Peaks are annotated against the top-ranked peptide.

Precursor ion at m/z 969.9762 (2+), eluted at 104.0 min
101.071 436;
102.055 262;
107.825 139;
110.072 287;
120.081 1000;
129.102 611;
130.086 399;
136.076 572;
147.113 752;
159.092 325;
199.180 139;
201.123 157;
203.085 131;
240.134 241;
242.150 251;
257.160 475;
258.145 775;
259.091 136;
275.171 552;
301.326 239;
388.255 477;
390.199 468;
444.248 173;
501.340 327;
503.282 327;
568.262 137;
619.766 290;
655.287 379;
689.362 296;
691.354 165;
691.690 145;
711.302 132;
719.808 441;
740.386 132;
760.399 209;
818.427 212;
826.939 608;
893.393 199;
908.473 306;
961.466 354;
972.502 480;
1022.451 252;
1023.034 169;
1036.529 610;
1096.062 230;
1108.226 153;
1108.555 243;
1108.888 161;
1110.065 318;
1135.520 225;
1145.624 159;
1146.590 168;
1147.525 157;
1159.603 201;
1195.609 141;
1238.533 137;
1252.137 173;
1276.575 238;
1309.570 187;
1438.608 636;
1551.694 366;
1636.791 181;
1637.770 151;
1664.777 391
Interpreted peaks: 147.113 is y1, 275.171 is y2, 388.255 is y3, 501.340 is y4, 893.393 is b7, 1135.520 is b9, 568.262 is b9^2+, 1238.533 is b10, 619.766 is b10^2+, 1309.570 is b11, 655.287 is b11^2+, 1438.608 is b12, 719.808 is b12^2+, 1551.694 is b13, 1664.777 is b14, 129.102 is y1-18, 130.086 is y1-17, 257.160 is y2-18, 258.145 is y2-17, 711.302 is b12-17^2+, 1636.791 is a14, 961.466 is prec-17^2+, 242.150 is int. LQ, 259.091 is int. EE, 101.071 is Q immonium, 102.055 is E immonium, 120.081 is F immonium
Candidates, best first:
1. MNRSQFEELCAELLQK | 99%
Molecular formula: C82H135N23O27S2 | Monoisotopic mass: 1937.9339 Da | Precursor mass error: +2.0 ppm | Share of listed intensity explained: 53% | Bonds covered: 8 of 15 | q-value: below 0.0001 | Organism: Mus musculus | Observed mass: 1937.938 Da

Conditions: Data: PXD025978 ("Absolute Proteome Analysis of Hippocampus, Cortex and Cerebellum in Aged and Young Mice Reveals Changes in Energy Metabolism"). The sample is from Mus musculus. The sample: strain: C57BL/10J; extract: SDS lysate, MED FASP LysC and trypsin digest. The digest was prepared with trypsin. Instrument = Q Exactive HF; fragmentation = HCD.